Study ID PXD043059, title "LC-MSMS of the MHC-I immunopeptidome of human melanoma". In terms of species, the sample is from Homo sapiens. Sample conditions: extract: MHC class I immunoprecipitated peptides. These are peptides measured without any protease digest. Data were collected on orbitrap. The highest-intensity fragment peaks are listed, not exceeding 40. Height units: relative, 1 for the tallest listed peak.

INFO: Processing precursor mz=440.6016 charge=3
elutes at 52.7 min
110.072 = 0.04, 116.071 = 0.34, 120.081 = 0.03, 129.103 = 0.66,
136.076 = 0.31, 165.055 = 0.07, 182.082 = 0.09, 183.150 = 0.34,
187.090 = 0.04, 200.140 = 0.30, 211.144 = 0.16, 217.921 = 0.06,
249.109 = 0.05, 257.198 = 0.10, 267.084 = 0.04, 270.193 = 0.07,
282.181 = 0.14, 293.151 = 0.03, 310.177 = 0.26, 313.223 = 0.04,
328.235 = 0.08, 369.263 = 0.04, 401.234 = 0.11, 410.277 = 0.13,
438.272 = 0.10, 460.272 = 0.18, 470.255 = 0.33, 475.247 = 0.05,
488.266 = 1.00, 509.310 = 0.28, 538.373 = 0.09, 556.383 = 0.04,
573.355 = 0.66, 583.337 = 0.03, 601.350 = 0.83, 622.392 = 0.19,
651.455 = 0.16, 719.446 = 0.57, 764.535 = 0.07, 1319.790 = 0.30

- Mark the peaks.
  imm. Y = 136.076, y1 = 182.082, internal-LP-CO = 183.150, internal-AK = 200.140, internal-LP = 211.144, internal-KK = 257.198, b2 = 270.193, internal-PIA = 282.181, y2-NH3 = 293.151, y2 = 310.177, internal-IAK = 313.223, internal-AKK = 328.235, b3 = 401.234, internal-PIAK = 410.277, y3 = 438.272, a4 = 460.272, b4-H2O = 470.255, b4 = 488.266, y4 = 509.310, internal-PIAKK = 538.373, a5 = 573.355, b5-H2O = 583.337, b5 = 601.350, y5 = 622.392, y6 = 719.446, precursor = 1319.790

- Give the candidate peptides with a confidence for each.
  RLMSLPIAKKY
Confidence: 99%